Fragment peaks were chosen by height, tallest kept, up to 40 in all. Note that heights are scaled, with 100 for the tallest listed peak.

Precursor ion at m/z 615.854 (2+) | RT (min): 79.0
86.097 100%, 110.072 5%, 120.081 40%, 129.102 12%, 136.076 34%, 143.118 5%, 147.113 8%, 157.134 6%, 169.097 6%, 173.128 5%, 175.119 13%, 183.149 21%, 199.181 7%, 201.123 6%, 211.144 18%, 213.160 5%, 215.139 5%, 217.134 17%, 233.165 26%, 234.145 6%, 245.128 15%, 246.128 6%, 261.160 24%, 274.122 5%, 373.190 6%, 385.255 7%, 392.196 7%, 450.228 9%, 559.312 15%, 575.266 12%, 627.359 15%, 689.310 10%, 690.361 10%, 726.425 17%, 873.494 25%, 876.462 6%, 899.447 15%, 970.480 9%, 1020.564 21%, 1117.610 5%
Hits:
1. LPFFVNQPIR (confident)
PTMs: none
Cleavages seen: 7 of 9
Protein match: 3'-phosphate/5'-hydroxy nucleic acid ligase (GL50803_0023602, A8B4Z5)
Measured neutral mass: 1229.693 Da
Stretches of unproven order: N6-Q7, P8-I9
Explained peaks: 86.097 immonium L/I; 120.081 immonium F; 175.119 y1; 183.149 a2; 211.144 b2; 217.134 int PF-28; 245.128 int PF; 385.255 y3; 392.196 int PFF; 559.312 y9^2; 627.359 y5; 726.425 y6; 873.494 y7; 1020.564 y8; 1117.610 y9

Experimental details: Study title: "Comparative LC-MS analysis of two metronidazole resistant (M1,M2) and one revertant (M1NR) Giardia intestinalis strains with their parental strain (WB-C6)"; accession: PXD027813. Sample source (organism): Giardia lamblia ATCC 50803. Experimental condition: material: trophozoite cells; medium: TYI-S-33; strain: WB-C6; genotype: parental, metronidazole sensitive. The protein sample was treated with trypsin for digestion. Spectra were recorded on Q Exactive Plus using HCD fragmentation.